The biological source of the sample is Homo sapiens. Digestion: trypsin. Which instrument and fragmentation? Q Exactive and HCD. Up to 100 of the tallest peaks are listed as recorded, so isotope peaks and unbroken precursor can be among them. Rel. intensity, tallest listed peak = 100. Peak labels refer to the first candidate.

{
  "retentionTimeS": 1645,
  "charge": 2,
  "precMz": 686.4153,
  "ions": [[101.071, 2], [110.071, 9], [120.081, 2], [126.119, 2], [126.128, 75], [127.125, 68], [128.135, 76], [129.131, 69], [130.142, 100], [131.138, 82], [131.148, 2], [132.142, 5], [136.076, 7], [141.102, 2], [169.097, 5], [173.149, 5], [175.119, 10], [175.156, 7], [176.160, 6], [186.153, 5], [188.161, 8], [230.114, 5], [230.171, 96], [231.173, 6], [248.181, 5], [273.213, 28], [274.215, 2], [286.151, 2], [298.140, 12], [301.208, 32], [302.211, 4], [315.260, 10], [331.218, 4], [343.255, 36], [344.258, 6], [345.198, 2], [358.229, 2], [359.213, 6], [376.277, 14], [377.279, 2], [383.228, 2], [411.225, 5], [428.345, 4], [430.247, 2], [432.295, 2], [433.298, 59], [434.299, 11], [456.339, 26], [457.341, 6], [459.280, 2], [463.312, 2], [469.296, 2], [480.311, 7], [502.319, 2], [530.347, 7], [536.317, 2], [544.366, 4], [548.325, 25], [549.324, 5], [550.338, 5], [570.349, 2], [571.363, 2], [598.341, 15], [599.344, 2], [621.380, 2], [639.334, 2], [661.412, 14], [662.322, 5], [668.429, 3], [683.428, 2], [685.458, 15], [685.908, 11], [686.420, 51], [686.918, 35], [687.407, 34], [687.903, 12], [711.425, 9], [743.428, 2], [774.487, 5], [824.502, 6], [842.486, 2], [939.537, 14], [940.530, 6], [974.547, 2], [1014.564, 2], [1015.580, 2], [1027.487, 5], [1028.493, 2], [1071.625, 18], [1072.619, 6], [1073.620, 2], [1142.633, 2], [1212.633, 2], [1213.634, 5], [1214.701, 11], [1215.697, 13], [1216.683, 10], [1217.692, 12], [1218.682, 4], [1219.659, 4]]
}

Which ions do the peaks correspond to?
376.277: y1+ +K[+229.1629], 433.298: y2+ +G, 530.347: y3+ +P, 359.213: b1+ +[+229.1629]-E, 571.363: b3+ +VI, 842.486: b6+ +DGV, 939.537: b7+ +P, 331.218: a1+, 686.420: p++, 230.171: cleaved tag, 126.119: reporter ion, 126.128: reporter ion, 127.125: reporter ion, 128.135: reporter ion, 129.131: reporter ion, 130.142: reporter ion, 131.138: reporter ion, 131.148: reporter ion, 132.142: reporter ion isotope, 231.173: cleaved tag isotope, 377.279: y1+ isotope, 434.299: y2+ isotope, 686.918: p++ isotope

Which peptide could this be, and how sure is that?
[+229.1629]-EVIDGVPGK[+229.1629] (0.98)

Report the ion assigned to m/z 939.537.
The m/z 939.537 peak is b7+, meaning the first 7 residues (EVIDGVP), charge 1+.